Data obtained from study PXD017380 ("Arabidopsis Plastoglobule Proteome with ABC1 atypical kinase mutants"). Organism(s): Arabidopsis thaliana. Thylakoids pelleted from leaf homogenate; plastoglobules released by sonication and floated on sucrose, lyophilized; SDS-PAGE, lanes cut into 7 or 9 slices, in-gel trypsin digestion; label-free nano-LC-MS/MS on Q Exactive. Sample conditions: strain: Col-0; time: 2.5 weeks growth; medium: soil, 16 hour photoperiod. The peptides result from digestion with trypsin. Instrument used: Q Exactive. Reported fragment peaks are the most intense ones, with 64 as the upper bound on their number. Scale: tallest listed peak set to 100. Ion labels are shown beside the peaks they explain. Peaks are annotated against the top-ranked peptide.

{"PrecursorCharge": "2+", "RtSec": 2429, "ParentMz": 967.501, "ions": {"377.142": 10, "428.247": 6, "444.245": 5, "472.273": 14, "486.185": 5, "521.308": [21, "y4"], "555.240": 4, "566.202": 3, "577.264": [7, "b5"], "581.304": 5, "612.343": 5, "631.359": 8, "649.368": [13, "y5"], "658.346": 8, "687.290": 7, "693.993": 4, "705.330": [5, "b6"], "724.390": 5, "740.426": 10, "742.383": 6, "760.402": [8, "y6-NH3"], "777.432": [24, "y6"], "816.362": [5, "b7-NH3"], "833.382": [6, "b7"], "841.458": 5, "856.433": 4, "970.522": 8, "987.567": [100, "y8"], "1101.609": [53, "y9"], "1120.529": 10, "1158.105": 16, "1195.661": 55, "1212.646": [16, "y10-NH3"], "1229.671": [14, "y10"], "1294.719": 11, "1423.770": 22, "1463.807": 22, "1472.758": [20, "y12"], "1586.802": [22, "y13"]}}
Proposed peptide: SLFNDQQNPIQQFQVK, 90%
Modified residues: none
Formula: C86H132N24O27
Calculated monoisotopic mass: 1932.9694 Da
Intensity explained: 55%
Bond coverage: 9 of 15
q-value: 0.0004
Measured neutral mass: 1932.987 Da
Order not shown by the fragments: S1-F3, P9-I10, F13-K16